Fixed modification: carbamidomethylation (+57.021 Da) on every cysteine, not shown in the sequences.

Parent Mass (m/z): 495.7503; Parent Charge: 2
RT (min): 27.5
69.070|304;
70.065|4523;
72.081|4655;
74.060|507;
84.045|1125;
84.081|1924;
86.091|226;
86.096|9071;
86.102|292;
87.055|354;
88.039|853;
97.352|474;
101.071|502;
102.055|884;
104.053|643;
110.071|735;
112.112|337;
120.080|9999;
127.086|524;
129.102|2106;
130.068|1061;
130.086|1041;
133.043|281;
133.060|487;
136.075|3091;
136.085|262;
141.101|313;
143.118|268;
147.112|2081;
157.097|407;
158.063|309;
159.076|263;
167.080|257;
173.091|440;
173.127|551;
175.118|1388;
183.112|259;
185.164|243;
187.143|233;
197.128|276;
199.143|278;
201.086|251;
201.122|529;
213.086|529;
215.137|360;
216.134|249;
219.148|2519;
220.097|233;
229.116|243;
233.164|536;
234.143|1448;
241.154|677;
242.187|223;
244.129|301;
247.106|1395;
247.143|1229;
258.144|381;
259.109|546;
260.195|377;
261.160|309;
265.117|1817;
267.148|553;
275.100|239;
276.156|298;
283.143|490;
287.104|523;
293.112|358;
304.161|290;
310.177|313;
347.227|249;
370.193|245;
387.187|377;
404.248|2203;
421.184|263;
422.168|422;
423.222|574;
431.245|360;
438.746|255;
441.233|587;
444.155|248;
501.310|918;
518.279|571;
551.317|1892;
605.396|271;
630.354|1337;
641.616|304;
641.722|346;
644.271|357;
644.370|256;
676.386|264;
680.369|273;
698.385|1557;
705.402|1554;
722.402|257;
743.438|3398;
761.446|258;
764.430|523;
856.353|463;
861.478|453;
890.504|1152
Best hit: EYFFGLSK, probability 99%
Modified residues: none
Elemental formula: C49H67N9O13
Bond coverage: 6 of 7
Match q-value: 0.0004
Protein: Platelet-activating factor acetylhydrolase (PLA2G7, Q28262)
Species: Canis lupus
Neutral mass: 989.486 Da
Residues the ladder does not order: E1-Y2
Peak assignments:
y1 147.112
y2 234.143
y3 347.227
y4 404.248
y5 551.317
y6 698.385
b2 293.112
b5 644.271
y1-H2O 129.102
y1-NH3 130.086
y2-H2O 216.134
y6-H2O 680.369
b2-H2O 275.100
b3-H2O 422.168
a1 102.055
a2 265.117
int. GLS 258.144
E-H2O immonium 84.045
K-NH3 immonium 84.081
L/I immonium 86.096
F immonium 120.080
Y immonium 136.075

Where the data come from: The sample was taken from Canis lupus lupus. Proteins were cut into peptides with trypsin. MS used: Q Exactive.